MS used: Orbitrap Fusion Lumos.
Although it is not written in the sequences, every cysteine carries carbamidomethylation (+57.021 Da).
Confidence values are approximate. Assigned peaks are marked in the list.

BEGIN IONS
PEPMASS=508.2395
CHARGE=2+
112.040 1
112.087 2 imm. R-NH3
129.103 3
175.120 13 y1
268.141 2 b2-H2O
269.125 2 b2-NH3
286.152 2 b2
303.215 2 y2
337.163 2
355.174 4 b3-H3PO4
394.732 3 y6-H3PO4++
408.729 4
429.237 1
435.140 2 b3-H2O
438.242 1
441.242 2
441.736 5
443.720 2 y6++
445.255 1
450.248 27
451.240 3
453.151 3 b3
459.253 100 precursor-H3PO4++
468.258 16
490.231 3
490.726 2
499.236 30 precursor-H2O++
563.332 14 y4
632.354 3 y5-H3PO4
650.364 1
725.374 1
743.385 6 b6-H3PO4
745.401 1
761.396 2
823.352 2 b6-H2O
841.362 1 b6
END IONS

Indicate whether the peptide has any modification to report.
Yes, phosphorylation on S3.

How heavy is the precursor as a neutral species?
The m/z less the proton mass (1.00728), all multiplied by 2, is 1014.464 Da.

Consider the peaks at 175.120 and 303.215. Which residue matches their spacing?
The observed gap, 128.095, agrees with the residue mass of lysine (K), 128.095.

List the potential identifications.
  ERS[Phospho]PYKR, 99%